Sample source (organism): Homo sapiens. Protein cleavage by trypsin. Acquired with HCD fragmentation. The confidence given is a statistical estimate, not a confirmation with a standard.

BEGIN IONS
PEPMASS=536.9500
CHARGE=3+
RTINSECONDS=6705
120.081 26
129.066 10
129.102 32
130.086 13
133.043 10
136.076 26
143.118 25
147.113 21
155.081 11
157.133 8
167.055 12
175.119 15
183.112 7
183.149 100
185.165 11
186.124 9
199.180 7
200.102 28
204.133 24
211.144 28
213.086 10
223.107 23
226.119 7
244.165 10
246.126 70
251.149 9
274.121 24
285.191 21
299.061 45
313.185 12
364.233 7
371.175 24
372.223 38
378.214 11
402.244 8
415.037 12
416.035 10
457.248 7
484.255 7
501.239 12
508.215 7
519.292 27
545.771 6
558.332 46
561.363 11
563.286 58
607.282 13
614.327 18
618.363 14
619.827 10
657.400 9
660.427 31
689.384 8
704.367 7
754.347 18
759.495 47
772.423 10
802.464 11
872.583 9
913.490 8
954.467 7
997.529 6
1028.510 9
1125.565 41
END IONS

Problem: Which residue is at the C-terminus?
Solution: Lysine (K)

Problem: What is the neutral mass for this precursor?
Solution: That works out to 1607.828 Da: (m/z − 1.00728) × 3.

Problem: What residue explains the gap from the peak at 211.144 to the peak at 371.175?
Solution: The difference is 160.031, which corresponds to cysteine (C) with carbamidomethylation, residue mass 160.031.

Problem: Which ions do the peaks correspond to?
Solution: imm F (120.081) | y(1)-18 (129.102) | y(1)-17 (130.086) | imm C(cam) (133.043) | y(1) (147.113) | a(2) (183.149) | y(2)-18 (186.124) | y(2) (204.133) | b(2) (211.144) | int(PAG) (226.119) | b(3) (371.175) | y(4) (372.223) | y(7)^2 (378.214) | y(9)^2 (457.248) | b(4) (484.255) | int(PDASH) (508.215) | y(5) (519.292) | b(10)^2 (545.771) | y(11)^2 (563.286) | int(PDASHV) (607.282) | y(6) (618.363) | y(12)^2 (619.827) | y(9) (913.490) | y(10) (1028.510) | y(11) (1125.565)

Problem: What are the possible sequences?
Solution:
1. PIC[Carbamidomethyl]LPDASHVFPAGK (fairly confident)

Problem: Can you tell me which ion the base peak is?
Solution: The ion a(2) accounts for m/z 183.149: the first 2 residues (PI), charge 1+, minus CO.

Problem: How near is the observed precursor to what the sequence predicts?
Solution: The deviation from the calculated m/z of 536.9449 is +9.4 ppm.